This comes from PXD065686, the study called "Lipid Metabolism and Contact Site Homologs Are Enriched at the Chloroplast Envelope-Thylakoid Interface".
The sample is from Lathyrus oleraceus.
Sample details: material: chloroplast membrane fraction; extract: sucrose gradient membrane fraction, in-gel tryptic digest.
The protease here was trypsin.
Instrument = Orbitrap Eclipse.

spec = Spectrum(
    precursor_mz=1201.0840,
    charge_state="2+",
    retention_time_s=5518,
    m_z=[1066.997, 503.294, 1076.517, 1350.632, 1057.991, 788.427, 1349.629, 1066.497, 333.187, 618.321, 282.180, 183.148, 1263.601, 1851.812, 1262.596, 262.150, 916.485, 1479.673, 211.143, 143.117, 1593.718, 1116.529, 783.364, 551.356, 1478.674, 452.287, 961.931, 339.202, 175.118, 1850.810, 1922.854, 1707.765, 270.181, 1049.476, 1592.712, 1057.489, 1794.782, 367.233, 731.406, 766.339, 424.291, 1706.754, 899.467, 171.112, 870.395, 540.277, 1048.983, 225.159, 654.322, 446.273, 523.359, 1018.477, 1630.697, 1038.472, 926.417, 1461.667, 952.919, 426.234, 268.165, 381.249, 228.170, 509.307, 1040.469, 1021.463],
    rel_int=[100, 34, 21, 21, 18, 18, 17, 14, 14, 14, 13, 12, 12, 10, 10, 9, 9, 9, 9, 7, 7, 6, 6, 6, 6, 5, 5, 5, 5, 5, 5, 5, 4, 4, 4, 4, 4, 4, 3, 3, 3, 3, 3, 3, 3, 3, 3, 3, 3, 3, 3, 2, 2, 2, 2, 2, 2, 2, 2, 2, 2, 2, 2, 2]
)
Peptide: GLVPLAGSNNESWC(cam)QGLDGLASR
Est. probability: 99%
PTMs: carbamidomethylation on C14 | Chemical formula: C101H161N31O35S | Monoisotopic mass: 2400.1492 Da | Error: +1.8 ppm | Explained intensity: 67% | Bond coverage: 19 of 22 | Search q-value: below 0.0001 | Measured neutral mass: 2400.153 Da | Residues whose order the peaks leave open: G1-L2, L5-A6, G7-S8
What each peak is:
| m/z | ion |
|---|---|
| 143.117 | a(2)+ |
| 171.112 | b(2)+ |
| 175.118 | y(1)+ |
| 183.148 | internal-PL-CO |
| 211.143 | internal-PL |
| 262.150 | y(2)+ |
| 270.181 | b(3)+ |
| 282.180 | internal-PLA |
| 333.187 | y(3)+ |
| 339.202 | internal-PLAG |
| 367.233 | b(4)+ |
| 381.249 | internal-VPLA |
| 426.234 | internal-PLAGS |
| 446.273 | y(4)+ |
| 503.294 | y(5)+ |
| 523.359 | a(6)+ |
| 540.277 | internal-PLAGSN |
| 551.356 | b(6)+ |
| 618.321 | y(6)+ |
| 731.406 | y(7)+ |
| 788.427 | y(8)+ |
| 899.467 | y(9)-NH3+ |
| 916.485 | y(9)+ |
| 952.919 | y(18)-NH3++ |
| 1057.489 | y(20)-H2O++ |
| 1057.991 | y(20)-NH3++ |
| 1066.497 | y(20)++ |
| 1076.517 | y(10)+ |
| 1262.596 | y(11)+ |
| 1263.601 | y(11)+ M+1 |
| 1349.629 | y(12)+ |
| 1350.632 | y(12)+ M+1 |
| 1478.674 | y(13)+ |
| 1479.673 | y(13)+ M+1 |
| 1592.712 | y(14)+ |
| 1593.718 | y(14)+ M+1 |
| 1706.754 | y(15)+ |
| 1707.765 | y(15)+ M+1 |
| 1850.810 | y(17)+ |
| 1851.812 | y(17)+ M+1 |